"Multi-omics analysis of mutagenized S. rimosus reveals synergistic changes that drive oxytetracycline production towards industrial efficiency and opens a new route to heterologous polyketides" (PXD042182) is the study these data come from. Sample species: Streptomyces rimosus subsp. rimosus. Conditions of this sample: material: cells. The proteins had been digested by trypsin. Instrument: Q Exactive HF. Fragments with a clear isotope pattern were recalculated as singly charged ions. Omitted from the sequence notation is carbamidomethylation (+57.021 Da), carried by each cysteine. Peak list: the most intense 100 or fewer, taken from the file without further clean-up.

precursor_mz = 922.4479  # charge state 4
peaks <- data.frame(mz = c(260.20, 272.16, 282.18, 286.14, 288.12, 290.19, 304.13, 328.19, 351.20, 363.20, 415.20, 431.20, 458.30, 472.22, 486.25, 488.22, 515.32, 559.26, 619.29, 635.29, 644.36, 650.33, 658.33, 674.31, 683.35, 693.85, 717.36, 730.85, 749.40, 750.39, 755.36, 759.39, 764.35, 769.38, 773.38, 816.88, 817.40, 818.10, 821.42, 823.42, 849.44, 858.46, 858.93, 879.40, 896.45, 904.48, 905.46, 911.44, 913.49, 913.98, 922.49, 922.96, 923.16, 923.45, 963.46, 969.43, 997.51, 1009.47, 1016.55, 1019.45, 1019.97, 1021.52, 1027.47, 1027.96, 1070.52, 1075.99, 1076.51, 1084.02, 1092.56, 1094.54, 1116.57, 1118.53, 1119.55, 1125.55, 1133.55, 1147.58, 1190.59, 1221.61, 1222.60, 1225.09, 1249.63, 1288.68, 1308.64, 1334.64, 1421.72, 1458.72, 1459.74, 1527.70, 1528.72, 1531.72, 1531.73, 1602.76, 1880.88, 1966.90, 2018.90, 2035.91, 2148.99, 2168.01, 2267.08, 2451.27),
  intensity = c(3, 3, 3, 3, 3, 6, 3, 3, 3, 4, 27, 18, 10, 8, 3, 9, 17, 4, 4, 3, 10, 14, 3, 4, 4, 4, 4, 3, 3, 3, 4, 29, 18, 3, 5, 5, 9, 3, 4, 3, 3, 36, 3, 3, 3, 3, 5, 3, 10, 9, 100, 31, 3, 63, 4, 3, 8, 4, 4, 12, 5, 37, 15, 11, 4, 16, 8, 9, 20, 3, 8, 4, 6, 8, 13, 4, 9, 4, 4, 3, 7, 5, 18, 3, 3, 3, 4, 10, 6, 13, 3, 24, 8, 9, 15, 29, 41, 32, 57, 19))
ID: VLDSAIANAAHNYDHTDASSLVISEAYVDEGPTLK
Probability correct: 99%
Alternatives: -
Modifications: none | Mass error: -3.3 ppm | Backbone bonds with an ion: 19 of 34 | Neutral mass: 3685.762 Da | Residues whose order the peaks leave open: V1-D3, S4-A5, I6-D14, H15-T16, D17-A18, P32-T33, L34-K35
Marked peaks: 260.20 -> y2, 458.30 -> y4, 515.32 -> y5, 644.36 -> y6, 759.39 -> y7, 858.46 -> y8, 1021.52 -> y9, 1092.56 -> y10, 1221.61 -> y11, 1308.64 -> y12, 1421.72 -> y13, 904.48 -> y17^2+, 997.51 -> y19^2+, 1116.57 -> y21^2+, 328.19 -> b3, 486.25 -> b5, 1966.90 -> b19, 1027.47 -> b20^2+, 1084.02 -> b21^2+, 1133.55 -> b22^2+, 2035.91 -> b20-H2O, 2148.99 -> b21-H2O, 272.16 -> internal SAI, 288.12 -> internal TDA